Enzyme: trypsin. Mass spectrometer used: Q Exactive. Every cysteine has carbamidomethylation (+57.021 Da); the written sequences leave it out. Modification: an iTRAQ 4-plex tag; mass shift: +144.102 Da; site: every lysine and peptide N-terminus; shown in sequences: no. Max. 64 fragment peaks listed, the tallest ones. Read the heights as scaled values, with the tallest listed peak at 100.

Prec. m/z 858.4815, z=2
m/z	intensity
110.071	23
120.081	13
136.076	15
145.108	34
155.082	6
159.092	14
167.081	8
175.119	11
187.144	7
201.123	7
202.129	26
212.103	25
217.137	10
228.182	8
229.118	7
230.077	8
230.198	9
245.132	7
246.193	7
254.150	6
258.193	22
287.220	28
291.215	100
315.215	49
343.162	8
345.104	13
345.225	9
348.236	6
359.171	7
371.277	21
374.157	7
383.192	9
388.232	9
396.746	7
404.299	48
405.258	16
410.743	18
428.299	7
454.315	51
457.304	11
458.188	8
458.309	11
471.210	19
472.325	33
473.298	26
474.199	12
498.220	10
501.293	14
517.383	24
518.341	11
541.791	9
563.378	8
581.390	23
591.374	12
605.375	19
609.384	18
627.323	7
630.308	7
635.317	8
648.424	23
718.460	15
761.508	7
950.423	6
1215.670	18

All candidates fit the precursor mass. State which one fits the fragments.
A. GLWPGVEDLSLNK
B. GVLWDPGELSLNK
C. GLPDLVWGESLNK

Answer: A

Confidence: 0.99
Annotated peaks:
- 145.11: intact tag
- 159.09: imm W
- 202.13: b(1)+
- 254.15: internal PGV
- 287.22: a(2)+
- 291.22: y(1)+
- 315.22: b(2)+
- 383.19: internal PGVE
- 388.23: y(2)-NH3+
- 405.26: y(2)+
- 473.30: a(3)+
- 498.22: internal PGVED
- 501.29: b(3)+
- 518.34: y(3)+
- 605.38: y(4)+
- 718.46: y(5)+
- 1215.67: y(10)+